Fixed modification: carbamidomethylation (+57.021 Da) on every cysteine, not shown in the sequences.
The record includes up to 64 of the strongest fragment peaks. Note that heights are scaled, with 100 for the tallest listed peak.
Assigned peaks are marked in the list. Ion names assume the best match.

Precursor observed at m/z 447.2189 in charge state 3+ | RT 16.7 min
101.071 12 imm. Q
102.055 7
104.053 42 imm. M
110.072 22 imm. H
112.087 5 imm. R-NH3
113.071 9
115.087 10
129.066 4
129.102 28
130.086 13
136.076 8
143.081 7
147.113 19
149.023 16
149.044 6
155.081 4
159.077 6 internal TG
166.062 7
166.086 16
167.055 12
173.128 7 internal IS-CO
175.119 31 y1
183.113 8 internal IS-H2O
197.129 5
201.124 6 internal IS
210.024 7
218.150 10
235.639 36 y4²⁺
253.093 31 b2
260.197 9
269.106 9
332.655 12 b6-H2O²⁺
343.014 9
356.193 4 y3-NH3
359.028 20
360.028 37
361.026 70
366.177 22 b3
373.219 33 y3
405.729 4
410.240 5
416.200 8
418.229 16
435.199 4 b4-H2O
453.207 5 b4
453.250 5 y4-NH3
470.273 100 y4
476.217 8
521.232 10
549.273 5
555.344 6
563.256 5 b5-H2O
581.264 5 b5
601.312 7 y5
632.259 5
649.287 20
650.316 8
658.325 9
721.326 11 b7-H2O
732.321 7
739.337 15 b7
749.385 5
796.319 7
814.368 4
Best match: DHISQTGMPPTR, probability 0.99
Modified residues: none; Elemental formula: C55H90N18O19S; Monoisotopic mass: 1338.6350 Da; Explained intensity: 48%; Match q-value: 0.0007; Neutral mass: 1338.635 Da
Looks chimeric with: AAVTMPSSK (2+, m/z 446.23): 143.081 is b2; 147.113 is y1; 418.229 is y4; 549.273 is y5; 650.316 is y6; 658.325 is b7; 749.385 is y7

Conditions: Proteolysis was carried out with trypsin. Ions fragmented via HCD.